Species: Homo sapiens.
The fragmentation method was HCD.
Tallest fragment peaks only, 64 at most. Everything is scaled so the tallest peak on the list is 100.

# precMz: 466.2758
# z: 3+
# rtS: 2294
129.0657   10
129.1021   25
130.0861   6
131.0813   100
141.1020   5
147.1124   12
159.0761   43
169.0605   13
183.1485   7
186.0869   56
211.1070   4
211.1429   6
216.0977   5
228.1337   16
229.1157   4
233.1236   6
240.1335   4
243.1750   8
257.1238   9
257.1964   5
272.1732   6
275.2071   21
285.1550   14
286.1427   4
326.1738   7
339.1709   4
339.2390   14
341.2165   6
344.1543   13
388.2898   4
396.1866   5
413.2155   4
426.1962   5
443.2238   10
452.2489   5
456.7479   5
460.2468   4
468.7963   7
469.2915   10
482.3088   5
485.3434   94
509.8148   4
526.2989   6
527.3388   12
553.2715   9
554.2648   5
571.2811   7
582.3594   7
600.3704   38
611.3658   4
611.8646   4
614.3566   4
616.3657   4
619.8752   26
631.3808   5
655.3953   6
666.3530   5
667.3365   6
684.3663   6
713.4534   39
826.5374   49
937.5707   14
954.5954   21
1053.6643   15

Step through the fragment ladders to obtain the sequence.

For the precursor at m/z 466.2758 in charge state 3+, the neutral mass is 1395.806 Da.

Stepping through the y ions from the C-terminus, beginning from water plus a proton (19.018):
y1 147.1124: +128.0946 = K
y2 275.2071: +128.0947 = K
y3 388.2898: +113.0827 = L/I
y4 485.3434: +97.0536 = P
y5 600.3704: +115.0270 = D
y6 713.4534: +113.0830 = L/I
y7 826.5374: +113.0840 = L/I
y8 954.5954: +128.0580 = Q
y9 1053.6643: +99.0689 = V
Spacing between the final y ion and MH+: 343.15 = a gap (residues unknown)

b ions, from the N-terminus, starting at a proton (1.007):
b2 159.0761: +158.0688 = a mass that would fit A + S, or G + T
b3 216.0977: +57.0216 = G
b4 344.1543: +128.0566 = Q
b5 443.2238: +99.0695 = V
b6 571.2811: +128.0573 = Q
b7 684.3663: +113.0852 = L/I

These singly charged ions give only part of the sequence: [gap 158.0688]GQVQLLDPLKK. Read L as L or I.

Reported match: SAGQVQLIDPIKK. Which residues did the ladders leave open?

158.0688: SA, 158.069 by calculation
Total: 1395.809 Da calculated, 1395.806 Da from the precursor.

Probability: 0.99
Identified fragments: y1 147.1124 | y2 275.2071 | y3 388.2898 | y4 485.3434 | y4++ 243.1750 | y5 600.3704 | y6 713.4534 | y7 826.5374 | y8 954.5954 | y9 1053.6643 | y9++ 527.3388 | y11++ 619.8752 | y12++ 655.3953 | b2 159.0761 | b3 216.0977 | b4 344.1543 | b5 443.2238 | b6 571.2811 | b7 684.3663 | y1-H2O 129.1021 | y1-NH3 130.0861 | y2-H2O 257.1964 | y5-H2O 582.3594 | y8-NH3 937.5707 | y8-H2O++ 468.7963 | y8-NH3++ 469.2915 | y11-NH3++ 611.3658 | b5-NH3 426.1962 | b6-H2O 553.2715 | b7-H2O 666.3530 | b7-NH3 667.3365 | a2 131.0813 | internal AG 129.0657 | internal PI-CO 183.1485 | internal GQ 186.0869 | internal PI 211.1429 | internal QV 228.1337 | internal ID 229.1157 | internal AGQ 257.1238 | internal GQV 285.1550 | internal PIK 339.2390 | internal VQL 341.2165 | internal GQVQ 413.2155 | y11-NH3++ isotope 611.8646